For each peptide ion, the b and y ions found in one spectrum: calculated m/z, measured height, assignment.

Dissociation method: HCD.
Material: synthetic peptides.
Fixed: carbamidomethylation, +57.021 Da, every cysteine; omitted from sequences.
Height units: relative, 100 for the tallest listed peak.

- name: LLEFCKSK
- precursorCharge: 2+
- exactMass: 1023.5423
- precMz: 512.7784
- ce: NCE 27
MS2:
* 147.113;2.95 "y1"
* 227.175;41.80 "b2"
* 234.145;3.91 "y2"
* 356.218;6.83 "b3"
* 362.240;3.98 "y3"
* 399.694;12.76 "y6++"
* 456.236;34.33 "y7++"
* 503.286;1.26 "b4"
* 522.270;10.00 "y4"
* 663.317;0.69 "b5"
* 669.339;32.47 "y5"
* 791.412;0.96 "b6"
* 798.381;100.00 "y6"
* 878.444;2.48 "b7"
* 911.466;20.40 "y7"

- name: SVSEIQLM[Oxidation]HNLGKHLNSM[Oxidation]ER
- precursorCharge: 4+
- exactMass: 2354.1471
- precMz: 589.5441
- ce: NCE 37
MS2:
* 175.119;37.16 "y1"
* 187.108;100.00 "b2"
* 274.140;7.66 "b3"
* 304.162;5.04 "y2"
* 403.182;4.29 "b4"
* 451.197;4.64 "y3"
* 451.711;55.42 "y7++"
* 484.577;5.18 "y12+++"
* 485.254;4.99 "b13+++"
* 515.759;5.74 "y8++"
* 538.229;13.33 "y4"
* 544.269;18.60 "y9++"
* 571.284;13.16 "y14+++"
* 600.811;8.25 "y10++"
* 613.970;4.95 "y15+++"
* 651.665;22.97 "y16+++"
* 652.272;37.92 "y5"
* 657.833;20.04 "y11++"
* 723.690;13.24 "y18+++"
* 726.362;49.39 "y12++"
* 727.377;22.18 "b13++"
* 765.356;39.53 "y6"
* 799.880;18.25 "y13++"
* 856.422;27.76 "y14++"
* 902.415;30.44 "y7"
* 920.451;11.90 "y15++"
* 976.993;6.34 "y16++"
* 1087.531;13.70 "y9"
* 1200.615;6.56 "y10"
* 1314.658;8.03 "y11"

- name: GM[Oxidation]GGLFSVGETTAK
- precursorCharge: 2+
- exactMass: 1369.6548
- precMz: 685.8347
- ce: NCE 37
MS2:
* 147.113;21.44 "y1"
* 205.064;59.62 "b2"
* 218.150;32.96 "y2"
* 262.086;25.76 "b3"
* 319.107;22.96 "b4"
* 319.198;44.26 "y3"
* 353.193;0.63 "y7++"
* 420.245;63.67 "y4"
* 432.191;9.37 "b5"
* 470.243;5.43 "y9++"
* 549.288;15.37 "y5"
* 579.260;1.21 "b6"
* 606.309;100.00 "y6"
* 705.378;40.09 "y7"
* 792.410;80.37 "y8"
* 939.478;59.08 "y9"
* 1052.562;7.66 "y10"
* 1109.584;6.40 "y11"
* 1166.605;24.95 "y12"